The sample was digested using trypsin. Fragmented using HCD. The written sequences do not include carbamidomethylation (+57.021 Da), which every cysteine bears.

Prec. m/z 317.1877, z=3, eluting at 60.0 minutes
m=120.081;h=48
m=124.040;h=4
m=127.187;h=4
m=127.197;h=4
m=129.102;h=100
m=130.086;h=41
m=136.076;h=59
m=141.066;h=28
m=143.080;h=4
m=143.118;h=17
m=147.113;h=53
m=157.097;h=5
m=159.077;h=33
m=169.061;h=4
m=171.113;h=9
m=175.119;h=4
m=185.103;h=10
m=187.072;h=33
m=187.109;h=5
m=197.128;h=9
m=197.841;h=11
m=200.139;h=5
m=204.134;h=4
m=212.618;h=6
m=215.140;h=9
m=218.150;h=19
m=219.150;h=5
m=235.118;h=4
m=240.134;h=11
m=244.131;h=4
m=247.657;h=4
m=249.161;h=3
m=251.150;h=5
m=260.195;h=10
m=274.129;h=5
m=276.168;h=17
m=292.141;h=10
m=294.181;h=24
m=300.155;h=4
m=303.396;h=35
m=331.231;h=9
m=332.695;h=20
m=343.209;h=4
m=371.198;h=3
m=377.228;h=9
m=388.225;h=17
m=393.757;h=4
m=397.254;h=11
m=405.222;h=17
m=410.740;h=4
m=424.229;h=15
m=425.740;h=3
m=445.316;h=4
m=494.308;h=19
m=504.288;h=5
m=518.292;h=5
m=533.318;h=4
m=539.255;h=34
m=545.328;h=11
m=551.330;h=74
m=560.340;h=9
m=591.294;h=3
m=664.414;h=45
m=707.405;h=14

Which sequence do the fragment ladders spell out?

Charge 3+ and m/z 317.1877 put the neutral mass of the precursor at 948.541 Da.

From the C-terminus, the y series, with water plus one proton (19.018) as its origin:
y1 147.113: +128.095 = K
y2 260.195: +113.082 = L/I
y3 397.254: +137.059 = H
y4 494.308: +97.054 = P
y5 551.330: +57.022 = G
y6 664.414: +113.084 = L/I
Beyond the last y ion, up to the whole peptide (MH+): 285.13 = a gap that could be E + R, or V + W

Together the steps give [285.13 Da]LGPHLK, with each open stretch written as its mass. Mass does not tell L from I, so L stands for either.

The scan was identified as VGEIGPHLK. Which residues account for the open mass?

VGE weighs 285.132, for the gap of 285.13.
The peptide's calculated mass is 948.539 Da.

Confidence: secure
Peak annotations: 129.102 is a2, 130.086 is y1-NH3, 147.113 is y1, 157.097 is b2, 247.657 is y4^2+, 260.195 is y2, 276.168 is y5^2+, 292.141 is internal GPH, 300.155 is internal GEI, 388.225 is y7-H2O^2+, 397.254 is y3, 405.222 is internal IGPH, 425.740 is y8^2+, 494.308 is y4, 551.330 is y5, 664.414 is y6